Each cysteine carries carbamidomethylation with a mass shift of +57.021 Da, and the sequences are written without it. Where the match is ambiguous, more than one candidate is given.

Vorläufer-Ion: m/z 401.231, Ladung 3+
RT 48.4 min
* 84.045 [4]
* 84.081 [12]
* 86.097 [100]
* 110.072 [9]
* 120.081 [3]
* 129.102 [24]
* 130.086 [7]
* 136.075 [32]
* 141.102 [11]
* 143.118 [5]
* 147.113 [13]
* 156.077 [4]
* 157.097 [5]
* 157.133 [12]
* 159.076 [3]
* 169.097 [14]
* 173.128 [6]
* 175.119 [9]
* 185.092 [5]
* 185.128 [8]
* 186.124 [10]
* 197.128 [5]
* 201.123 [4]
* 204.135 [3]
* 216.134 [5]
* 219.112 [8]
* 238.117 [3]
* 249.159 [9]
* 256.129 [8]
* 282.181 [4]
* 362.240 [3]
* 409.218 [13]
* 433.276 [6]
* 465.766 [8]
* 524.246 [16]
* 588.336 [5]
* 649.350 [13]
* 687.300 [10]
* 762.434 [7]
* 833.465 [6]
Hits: {"IASPAISEASKK": "99%"}
Modified residues: none
Matched intensity: 67%
Bond coverage: 8 of 11
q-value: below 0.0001
Interpreted peaks: immonium E-H2O 84.045 | immonium K-NH3 84.081 | immonium L/I 86.097 | y1-H2O 129.102 | y1-NH3 130.086 | internal PA-CO 141.102 | y1 147.113 | internal SP-CO 157.097 | a2 157.133 | internal AS 159.076 | internal PA 169.097 | internal IS-CO 173.128 | internal SP 185.092 | b2 185.128 | internal IS 201.123 | internal SK 216.134 | internal ASP-H2O 238.117 | internal ASP 256.129 | internal PAI 282.181 | y3 362.240 | y4 433.276 | y9^2 465.766 | y6 649.350 | y7 762.434 | y8 833.465

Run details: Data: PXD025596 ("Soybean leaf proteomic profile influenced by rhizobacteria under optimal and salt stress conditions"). The sample was obtained from Glycine max. Sample conditions: material: leaf; setting: growth chamber, vermiculite; time: 28 days after planting. The proteins were cleaved with trypsin. Instrument used: Q Exactive HF.